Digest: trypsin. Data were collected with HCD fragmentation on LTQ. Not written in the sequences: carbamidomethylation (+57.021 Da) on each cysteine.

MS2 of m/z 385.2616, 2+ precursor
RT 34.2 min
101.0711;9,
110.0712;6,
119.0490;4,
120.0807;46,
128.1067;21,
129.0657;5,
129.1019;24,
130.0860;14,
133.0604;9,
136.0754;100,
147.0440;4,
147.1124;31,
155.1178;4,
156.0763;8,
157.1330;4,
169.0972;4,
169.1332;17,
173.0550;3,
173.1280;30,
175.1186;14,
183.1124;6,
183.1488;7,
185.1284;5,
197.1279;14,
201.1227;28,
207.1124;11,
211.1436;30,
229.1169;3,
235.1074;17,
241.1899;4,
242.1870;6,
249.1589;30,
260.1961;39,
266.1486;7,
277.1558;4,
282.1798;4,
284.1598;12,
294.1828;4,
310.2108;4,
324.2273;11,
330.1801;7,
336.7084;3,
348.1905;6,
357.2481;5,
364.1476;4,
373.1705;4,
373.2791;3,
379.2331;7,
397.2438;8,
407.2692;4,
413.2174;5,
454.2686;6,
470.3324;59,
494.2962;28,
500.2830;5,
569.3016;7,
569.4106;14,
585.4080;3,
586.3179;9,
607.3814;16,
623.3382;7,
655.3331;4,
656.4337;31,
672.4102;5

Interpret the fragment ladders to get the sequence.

A precursor at m/z 385.2616 with charge 2+ means a neutral mass of 768.509 Da.

y series read C-terminus first; origin at water plus a proton (19.018):
y1 147.1124: +128.0946 = K
y2 260.1961: +113.0837 = L/I
y3 373.2791: +113.0830 = L/I
y4 470.3324: +97.0533 = P
y6 656.4337: +186.1013 = a gap that may be S + V (this step gives no order)
From the final y ion to the full peptide (MH+): 113.08 = L/I

b fragments, read from the N-terminus, starting with one proton (1.007):
b2 201.1227: +200.1154 = a gap that may be L/I + S, or T + V (this step gives no order)
b4 397.2438: +196.1211 = a gap that may be P + V (this step gives no order)
What is left from the last b ion to MH+ less water: 354.26 = a gap, left open

From b 201.1227, y 656.4337 and the neutral mass: 87.03 = S
From b 201.1227, y 470.3324 and the neutral mass: 99.07 = V

Answer: the peptide is LSVPLIK, with calculated mass 768.511 Da. Note that the steps do not separate L from I.

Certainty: very high
Fragment annotation: y1+ 147.1124; y2+ 260.1961; y3+ 373.2791; y4+ 470.3324; y6+ 656.4337; b2+ 201.1227; b4+ 397.2438; y1-H2O+ 129.1019; y1-NH3+ 130.0860; y2-H2O+ 242.1870; b2-H2O+ 183.1124; b3-H2O+ 282.1798; b4-H2O+ 379.2331; a2+ 173.1280; internal SVP-H2O 266.1486; internal SVP 284.1598; internal VPL 310.2108; internal PLI 324.2273